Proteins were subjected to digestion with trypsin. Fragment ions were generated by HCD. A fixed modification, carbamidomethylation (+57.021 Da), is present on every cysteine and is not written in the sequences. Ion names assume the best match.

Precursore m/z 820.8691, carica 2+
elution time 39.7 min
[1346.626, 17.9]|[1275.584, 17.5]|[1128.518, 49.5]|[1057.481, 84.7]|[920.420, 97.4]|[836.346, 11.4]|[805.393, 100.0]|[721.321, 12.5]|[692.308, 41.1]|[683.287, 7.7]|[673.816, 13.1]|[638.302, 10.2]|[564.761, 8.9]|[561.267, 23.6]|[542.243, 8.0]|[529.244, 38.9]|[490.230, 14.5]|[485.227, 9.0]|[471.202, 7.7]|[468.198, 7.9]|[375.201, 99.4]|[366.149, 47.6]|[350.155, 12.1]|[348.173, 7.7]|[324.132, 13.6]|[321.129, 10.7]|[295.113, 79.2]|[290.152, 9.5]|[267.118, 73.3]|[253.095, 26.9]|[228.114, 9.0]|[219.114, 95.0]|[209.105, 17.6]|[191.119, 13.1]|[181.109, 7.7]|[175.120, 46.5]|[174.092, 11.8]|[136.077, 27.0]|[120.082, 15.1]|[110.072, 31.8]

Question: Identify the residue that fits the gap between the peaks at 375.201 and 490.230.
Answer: Observed 115.029, residue mass 115.027, matched to aspartate (D).

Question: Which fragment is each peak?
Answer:
110.07  imm(H)
120.08  imm(F)
136.08  imm(Y)
175.12  y1
181.11  int AH-CO
191.12  int AF-CO
209.11  int AH
219.11  int AF
253.10  int HD
267.12  a2
290.15  int AFA
295.11  b2
324.13  int AHD
350.16  int MAF
366.15  b3
375.20  y3
471.20  int FAHD
490.23  y4
529.24  y9++
561.27  y5
564.76  y10++
638.30  y11++
673.82  y12++
692.31  y6
721.32  b6
805.39  y7
836.35  b7
920.42  y8
1057.48  y9
1128.52  y10
1275.58  y11
1346.63  y12

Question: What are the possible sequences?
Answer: YMAFAHDLMADAQ[Deamidated]R
Match confidence: 0.99

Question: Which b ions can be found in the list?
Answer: b2, b3, b6 and b7.